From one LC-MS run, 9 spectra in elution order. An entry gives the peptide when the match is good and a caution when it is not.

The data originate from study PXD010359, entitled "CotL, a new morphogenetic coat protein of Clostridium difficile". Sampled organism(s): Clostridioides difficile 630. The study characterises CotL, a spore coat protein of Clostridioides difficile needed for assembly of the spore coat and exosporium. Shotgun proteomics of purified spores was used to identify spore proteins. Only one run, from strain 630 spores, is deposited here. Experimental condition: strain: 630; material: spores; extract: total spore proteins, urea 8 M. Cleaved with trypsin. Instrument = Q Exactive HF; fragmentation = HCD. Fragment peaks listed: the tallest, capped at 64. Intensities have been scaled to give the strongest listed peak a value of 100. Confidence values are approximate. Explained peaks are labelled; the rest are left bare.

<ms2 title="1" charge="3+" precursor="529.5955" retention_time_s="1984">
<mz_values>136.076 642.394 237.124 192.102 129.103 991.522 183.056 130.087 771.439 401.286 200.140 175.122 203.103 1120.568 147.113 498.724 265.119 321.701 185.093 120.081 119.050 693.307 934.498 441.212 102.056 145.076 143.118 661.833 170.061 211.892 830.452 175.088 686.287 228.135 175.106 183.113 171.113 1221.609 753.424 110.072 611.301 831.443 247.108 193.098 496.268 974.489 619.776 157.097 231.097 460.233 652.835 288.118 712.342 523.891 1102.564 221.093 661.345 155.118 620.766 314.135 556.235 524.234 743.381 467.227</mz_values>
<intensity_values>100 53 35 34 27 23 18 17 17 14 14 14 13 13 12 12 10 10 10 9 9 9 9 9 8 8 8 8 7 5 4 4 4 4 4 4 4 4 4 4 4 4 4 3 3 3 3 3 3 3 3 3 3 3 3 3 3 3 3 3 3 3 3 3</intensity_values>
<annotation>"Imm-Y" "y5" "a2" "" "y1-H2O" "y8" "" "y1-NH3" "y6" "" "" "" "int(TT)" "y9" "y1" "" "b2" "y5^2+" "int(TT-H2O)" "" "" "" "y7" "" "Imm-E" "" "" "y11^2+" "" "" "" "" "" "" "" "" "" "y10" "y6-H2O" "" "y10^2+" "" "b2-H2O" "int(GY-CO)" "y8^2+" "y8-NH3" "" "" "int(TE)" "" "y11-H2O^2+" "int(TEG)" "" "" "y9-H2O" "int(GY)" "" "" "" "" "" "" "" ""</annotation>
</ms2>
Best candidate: YTTTEGYEPLREK (prob. 99%)
Calculated mass: 1585.7624 Da | Matched intensity: 62% | Cleavages seen: 8 of 12

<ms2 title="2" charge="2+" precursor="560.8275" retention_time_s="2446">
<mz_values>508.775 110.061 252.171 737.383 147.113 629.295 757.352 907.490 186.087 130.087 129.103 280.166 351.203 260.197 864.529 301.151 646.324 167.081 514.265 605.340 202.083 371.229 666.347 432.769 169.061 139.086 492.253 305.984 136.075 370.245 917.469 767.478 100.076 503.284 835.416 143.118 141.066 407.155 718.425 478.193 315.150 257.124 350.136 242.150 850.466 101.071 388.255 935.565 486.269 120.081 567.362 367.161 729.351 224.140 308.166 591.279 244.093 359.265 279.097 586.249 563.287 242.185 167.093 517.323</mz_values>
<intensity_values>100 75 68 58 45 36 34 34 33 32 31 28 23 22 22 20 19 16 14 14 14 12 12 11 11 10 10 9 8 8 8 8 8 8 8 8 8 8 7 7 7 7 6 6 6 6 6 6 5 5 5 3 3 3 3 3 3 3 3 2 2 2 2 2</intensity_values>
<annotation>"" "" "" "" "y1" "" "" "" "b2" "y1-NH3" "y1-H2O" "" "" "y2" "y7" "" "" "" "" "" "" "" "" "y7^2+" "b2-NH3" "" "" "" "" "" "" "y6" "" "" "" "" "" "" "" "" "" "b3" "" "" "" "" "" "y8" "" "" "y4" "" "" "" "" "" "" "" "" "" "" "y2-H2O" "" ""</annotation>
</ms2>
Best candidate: ANAPSLH(cam)IIK (prob. 75%)

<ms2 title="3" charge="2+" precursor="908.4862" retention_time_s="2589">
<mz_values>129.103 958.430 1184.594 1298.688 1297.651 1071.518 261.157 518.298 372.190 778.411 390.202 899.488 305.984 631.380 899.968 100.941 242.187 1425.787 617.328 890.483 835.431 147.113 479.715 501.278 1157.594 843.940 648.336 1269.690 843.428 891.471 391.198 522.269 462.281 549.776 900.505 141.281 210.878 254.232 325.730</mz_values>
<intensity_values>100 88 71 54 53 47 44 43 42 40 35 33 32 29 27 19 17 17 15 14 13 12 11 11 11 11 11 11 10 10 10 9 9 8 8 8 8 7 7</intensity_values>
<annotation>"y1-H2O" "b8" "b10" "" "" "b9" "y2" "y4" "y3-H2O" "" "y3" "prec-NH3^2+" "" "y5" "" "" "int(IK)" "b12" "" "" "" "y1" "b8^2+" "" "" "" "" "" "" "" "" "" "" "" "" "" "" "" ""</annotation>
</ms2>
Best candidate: SQRDENIDLIIKENK picked at isotope +1 (prob. 99%)
Calculated mass: 1813.9534 Da | Matched intensity: 59% | Cleavages seen: 7 of 14

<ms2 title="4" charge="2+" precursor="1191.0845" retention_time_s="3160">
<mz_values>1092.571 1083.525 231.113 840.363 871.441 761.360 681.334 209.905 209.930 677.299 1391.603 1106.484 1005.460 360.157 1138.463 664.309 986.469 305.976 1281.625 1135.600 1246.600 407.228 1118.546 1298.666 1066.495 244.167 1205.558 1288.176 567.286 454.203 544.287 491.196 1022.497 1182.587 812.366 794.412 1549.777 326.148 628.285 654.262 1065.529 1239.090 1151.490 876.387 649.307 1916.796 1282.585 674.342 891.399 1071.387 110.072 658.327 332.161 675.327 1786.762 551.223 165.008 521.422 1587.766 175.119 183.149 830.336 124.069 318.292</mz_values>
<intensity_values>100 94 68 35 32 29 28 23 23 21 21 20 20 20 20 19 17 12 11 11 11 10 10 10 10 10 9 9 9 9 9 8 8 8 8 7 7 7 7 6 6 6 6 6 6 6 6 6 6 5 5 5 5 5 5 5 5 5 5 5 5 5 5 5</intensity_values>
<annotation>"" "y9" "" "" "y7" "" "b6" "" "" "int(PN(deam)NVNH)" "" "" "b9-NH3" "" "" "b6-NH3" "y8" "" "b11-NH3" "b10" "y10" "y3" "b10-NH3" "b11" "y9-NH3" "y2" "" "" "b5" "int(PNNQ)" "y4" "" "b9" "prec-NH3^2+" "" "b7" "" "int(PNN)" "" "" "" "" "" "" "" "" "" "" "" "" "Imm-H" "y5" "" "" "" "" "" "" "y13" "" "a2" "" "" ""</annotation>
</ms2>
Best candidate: IPNNQNINNLYPN(deam)NVNHYPK (prob. 95%)
Calculated mass: 2380.1560 Da | Matched intensity: 42% | Cleavages seen: 12 of 19

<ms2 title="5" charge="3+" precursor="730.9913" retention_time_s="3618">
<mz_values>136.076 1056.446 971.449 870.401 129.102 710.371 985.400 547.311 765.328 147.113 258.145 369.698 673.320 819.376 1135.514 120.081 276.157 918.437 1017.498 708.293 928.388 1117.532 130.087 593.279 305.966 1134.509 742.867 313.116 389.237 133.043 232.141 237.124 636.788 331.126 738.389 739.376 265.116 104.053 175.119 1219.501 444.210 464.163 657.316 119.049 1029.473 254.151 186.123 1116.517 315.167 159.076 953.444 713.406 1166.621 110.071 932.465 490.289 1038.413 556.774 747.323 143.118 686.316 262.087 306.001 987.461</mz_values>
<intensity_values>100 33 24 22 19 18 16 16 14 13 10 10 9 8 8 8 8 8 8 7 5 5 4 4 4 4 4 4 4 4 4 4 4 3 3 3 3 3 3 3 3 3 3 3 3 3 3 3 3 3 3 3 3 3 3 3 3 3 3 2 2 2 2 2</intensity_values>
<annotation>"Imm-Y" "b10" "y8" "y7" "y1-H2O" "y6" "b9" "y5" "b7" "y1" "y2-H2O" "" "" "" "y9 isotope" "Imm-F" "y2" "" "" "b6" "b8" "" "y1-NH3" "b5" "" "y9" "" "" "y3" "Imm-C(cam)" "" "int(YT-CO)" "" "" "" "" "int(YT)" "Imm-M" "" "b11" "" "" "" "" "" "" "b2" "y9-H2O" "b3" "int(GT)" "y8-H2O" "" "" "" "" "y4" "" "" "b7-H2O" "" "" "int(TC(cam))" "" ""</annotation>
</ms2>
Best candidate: KGEFMDGYGAYTC(cam)YGTIEK picked at isotope +1 (prob. 99%)
Calculated mass: 2188.9445 Da | Matched intensity: 75% | Cleavages seen: 16 of 18

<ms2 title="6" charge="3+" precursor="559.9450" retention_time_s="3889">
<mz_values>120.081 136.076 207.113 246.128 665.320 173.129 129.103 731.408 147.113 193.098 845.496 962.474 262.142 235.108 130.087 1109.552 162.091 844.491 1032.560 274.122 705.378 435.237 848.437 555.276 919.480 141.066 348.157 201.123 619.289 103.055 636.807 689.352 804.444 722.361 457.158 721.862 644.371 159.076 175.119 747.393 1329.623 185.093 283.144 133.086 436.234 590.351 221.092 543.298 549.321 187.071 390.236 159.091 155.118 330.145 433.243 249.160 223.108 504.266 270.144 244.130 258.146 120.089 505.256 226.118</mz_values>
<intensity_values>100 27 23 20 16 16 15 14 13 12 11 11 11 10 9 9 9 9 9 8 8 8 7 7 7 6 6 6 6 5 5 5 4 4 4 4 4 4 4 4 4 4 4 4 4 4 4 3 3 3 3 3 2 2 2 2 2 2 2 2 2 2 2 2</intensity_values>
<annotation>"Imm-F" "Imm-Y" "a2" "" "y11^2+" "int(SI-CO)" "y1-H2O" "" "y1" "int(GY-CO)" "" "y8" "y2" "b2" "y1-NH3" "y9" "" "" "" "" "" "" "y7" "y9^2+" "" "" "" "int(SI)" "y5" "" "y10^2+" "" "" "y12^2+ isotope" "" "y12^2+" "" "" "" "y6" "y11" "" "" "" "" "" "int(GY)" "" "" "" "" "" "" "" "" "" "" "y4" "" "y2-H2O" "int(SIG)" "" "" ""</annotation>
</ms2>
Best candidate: FSIGYFNTKDEIDK picked at isotope +1 (prob. 99%)
Calculated mass: 1675.8094 Da | Matched intensity: 62% | Cleavages seen: 11 of 13

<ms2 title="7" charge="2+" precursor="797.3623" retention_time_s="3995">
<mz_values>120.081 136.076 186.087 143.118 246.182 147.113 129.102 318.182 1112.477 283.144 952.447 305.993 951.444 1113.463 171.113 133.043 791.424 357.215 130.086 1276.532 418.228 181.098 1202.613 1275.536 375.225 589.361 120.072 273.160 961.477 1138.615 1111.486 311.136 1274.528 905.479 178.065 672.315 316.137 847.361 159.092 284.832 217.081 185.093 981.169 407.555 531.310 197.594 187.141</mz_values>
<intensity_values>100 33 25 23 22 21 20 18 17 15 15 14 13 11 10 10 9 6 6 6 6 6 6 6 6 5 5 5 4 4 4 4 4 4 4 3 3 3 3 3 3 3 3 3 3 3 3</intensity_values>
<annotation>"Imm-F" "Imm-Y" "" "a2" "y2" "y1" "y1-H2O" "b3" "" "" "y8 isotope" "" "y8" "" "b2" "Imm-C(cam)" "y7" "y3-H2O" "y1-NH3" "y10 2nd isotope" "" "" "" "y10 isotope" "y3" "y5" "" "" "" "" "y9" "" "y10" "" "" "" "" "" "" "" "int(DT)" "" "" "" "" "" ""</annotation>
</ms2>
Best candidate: GLFYC(cam)C(cam)SDTIEVK picked at isotope +2 (prob. 99%)
Calculated mass: 1590.7058 Da | Matched intensity: 68% | Cleavages seen: 9 of 12

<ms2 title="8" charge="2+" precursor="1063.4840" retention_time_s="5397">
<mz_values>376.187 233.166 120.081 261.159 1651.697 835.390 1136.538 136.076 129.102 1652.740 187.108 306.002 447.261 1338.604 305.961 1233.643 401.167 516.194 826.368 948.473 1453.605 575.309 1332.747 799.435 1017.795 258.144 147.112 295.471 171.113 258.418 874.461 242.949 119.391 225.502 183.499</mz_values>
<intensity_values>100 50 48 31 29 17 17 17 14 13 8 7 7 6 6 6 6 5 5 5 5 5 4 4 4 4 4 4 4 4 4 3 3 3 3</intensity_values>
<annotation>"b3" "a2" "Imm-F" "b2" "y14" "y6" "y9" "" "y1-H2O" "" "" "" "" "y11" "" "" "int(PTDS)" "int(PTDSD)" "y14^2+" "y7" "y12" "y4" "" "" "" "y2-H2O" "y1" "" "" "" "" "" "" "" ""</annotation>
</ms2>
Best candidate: FIDVPTDSDGMIMEE(cam)LEK (prob. 60%); or FIDVPTDSDGMIMEELE(cam)K (prob. 5%)

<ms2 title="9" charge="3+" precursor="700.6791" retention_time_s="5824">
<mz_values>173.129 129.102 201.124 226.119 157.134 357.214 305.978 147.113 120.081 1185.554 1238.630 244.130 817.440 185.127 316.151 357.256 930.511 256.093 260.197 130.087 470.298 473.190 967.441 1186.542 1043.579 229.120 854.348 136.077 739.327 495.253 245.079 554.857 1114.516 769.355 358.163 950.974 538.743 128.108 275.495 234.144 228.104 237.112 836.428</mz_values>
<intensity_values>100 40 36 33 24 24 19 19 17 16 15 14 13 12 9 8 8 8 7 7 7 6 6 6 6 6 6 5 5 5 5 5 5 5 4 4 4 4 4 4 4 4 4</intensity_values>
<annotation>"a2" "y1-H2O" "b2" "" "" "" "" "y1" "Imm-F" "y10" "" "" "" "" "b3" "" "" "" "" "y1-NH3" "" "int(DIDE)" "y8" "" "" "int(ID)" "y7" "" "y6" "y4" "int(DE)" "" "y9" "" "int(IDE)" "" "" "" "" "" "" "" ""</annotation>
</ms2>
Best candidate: SIDIDELKAFLDEDSNFK picked at isotope +1 (prob. 99%)
Calculated mass: 2098.0106 Da | Matched intensity: 54% | Cleavages seen: 9 of 17